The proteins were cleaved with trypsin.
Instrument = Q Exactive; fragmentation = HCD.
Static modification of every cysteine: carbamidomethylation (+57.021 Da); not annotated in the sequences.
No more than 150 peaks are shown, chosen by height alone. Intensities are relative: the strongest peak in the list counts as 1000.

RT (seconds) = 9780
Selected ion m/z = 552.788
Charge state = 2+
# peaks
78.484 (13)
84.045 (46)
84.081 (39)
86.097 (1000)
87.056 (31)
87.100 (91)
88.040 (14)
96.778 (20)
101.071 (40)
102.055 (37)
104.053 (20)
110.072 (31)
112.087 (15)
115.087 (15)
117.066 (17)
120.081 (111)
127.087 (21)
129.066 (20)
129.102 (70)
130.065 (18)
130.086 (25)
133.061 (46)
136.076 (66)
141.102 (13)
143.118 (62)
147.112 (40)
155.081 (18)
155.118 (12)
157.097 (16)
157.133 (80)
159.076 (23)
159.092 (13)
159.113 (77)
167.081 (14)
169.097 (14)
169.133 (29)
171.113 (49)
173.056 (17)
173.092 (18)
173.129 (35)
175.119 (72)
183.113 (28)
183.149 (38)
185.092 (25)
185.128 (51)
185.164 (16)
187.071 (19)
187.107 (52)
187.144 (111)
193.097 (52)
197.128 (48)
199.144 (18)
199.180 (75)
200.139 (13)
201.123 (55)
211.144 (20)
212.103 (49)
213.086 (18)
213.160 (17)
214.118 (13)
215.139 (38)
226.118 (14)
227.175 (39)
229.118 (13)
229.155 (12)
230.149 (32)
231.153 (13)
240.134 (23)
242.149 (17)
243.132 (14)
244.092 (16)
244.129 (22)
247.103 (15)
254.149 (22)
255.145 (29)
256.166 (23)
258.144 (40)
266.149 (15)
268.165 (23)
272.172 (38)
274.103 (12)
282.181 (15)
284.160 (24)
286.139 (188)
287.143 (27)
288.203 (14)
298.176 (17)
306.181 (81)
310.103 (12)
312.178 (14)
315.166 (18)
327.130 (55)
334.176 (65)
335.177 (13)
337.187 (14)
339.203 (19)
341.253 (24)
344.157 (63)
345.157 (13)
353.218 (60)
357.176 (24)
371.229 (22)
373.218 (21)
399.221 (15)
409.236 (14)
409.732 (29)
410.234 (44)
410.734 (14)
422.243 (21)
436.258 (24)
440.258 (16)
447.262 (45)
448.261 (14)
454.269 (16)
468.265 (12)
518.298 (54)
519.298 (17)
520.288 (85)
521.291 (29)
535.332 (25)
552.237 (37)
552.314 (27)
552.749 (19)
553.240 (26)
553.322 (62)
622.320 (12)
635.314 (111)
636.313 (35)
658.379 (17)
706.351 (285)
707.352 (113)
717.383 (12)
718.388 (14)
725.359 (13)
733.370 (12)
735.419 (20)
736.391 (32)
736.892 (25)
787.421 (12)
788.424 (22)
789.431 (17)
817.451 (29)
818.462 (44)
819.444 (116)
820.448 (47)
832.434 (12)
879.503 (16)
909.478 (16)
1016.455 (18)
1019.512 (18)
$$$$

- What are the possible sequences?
  1) GDLIADFTPR - 99%

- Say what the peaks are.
  86.10 [Imm-L/I], 706.35 [y6], 286.14 [b3], 819.44 [y7], 707.35 [y6 M+1], 635.31 [y5], 120.08 [Imm-F], 87.10 [Imm-L/I M+1], 520.29 [y4], 157.13 [internal-IA-CO], 199.18 [internal-LI-CO], 175.12 [y1], 201.12 [internal-DL-CO], 185.13 [internal-IA], 820.45 [y7 M+1], 258.14 [a3], 227.18 [internal-LI], 272.17 [y2], 636.31 [y5 M+1], 521.29 [y4 M+1], 255.15 [y2-NH3], 287.14 [b3 M+1], 159.08 [internal-AD-CO], 371.23 [a4], 373.22 [y3], 187.07 [internal-AD], 173.06 [b2], 112.09 [Imm-R-NH3], 399.22 [b4], 88.04 [Imm-D], 229.12 [internal-DL]

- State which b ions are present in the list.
  b2, b3 and b4.

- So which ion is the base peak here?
  The ion Imm-L/I gives the peak at m/z 86.097; it corresponds to the immonium ion of leucine or isoleucine.

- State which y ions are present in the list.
  y1, y2, y3, y4, y5, y6 and y7.

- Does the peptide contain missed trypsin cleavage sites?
  No, none.